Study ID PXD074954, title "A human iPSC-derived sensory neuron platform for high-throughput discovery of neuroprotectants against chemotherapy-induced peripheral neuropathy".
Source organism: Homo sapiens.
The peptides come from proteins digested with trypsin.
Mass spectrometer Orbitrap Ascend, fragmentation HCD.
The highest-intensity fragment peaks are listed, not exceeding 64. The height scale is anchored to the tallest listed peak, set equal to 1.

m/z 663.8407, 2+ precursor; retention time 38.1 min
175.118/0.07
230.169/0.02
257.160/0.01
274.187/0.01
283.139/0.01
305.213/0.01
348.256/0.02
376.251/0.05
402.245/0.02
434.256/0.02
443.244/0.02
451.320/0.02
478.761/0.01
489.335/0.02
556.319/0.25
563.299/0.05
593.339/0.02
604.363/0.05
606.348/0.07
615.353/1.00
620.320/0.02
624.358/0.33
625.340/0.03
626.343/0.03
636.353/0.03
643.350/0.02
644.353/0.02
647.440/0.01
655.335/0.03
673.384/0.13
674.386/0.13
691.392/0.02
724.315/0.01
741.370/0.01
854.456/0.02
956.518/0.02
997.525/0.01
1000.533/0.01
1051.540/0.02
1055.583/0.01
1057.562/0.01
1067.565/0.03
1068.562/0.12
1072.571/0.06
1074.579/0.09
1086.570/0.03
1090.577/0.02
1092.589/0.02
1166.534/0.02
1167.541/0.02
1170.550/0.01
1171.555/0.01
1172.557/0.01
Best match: (+304.21)-AIDS(+79.97)PGGAVR - confident
Modifications: a TMTpro tag on the N-terminus and phosphorylation on S4
Molecular formula: C47[13C]7H93N14[15N]2O20P
Monoisotopic mass: 1325.6665 Da
Precursor mass error: +0.2 ppm
Matched intensity: 22%
Protein: PH domain leucine-rich repeat-containing protein phosphatase 1 (PHLPP1, O60346)
Residues: 422-431
Species: Homo sapiens
Order not shown by the fragments: P5-G6, G7-A8
Assignments: y1 175.118, y2-NH3 257.160, y2 274.187, PGGA internal 283.139, whole tag 305.213, a1 348.256, b1 376.251, y4 402.245, b2 489.335, y6 556.319, b3 604.363, y7-H3PO4 625.340, b4-H3PO4 673.384